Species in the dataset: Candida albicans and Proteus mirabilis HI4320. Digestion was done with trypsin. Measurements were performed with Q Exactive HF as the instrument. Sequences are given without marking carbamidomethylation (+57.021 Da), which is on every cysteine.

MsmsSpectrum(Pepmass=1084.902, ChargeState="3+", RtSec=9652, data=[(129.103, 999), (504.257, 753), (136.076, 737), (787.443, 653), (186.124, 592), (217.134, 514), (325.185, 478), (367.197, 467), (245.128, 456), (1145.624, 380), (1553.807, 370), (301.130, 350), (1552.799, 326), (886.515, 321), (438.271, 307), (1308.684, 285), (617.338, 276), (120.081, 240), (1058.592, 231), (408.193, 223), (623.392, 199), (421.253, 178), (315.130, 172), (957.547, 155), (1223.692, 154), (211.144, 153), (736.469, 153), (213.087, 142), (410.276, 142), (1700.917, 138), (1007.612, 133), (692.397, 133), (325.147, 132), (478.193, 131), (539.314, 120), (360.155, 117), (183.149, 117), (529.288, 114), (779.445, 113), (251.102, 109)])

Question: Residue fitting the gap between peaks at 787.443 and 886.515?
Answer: The gap comes to 99.072. The residue that fits is valine (V), residue mass 99.068.

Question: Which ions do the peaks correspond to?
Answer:
* 120.081 = F immonium
* 129.103 = y1-H2O
* 136.076 = Y immonium
* 183.149 = internal PL-CO
* 186.124 = y2-H2O
* 211.144 = internal PL
* 213.087 = internal DP
* 217.134 = internal PF-CO
* 245.128 = internal PF
* 251.102 = internal YS
* 301.130 = internal HY
* 315.130 = internal AQD
* 325.185 = internal PLN
* 360.155 = internal DPF
* 367.197 = y3
* 408.193 = internal PFY
* 421.253 = internal GLLH
* 438.271 = internal PLNI
* 478.193 = internal DYAQ
* 504.257 = y4
* 539.314 = internal PLNIT
* 617.338 = y5
* 623.392 = b6
* 736.469 = b7
* 787.443 = y7
* 886.515 = y8
* 957.547 = y9
* 1007.612 = b10
* 1058.592 = y10
* 1145.624 = y11
* 1223.692 = b12
* 1308.684 = y12
* 1552.799 = y14
* 1553.807 = b29²⁺

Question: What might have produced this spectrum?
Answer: IGKPLNITGLTDYAQDPFYSTAVGLLHYGK
Confidence in the match: secure, 99%
Not ruled out: -

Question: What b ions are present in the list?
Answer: b6, b7, b10, b12 and b29.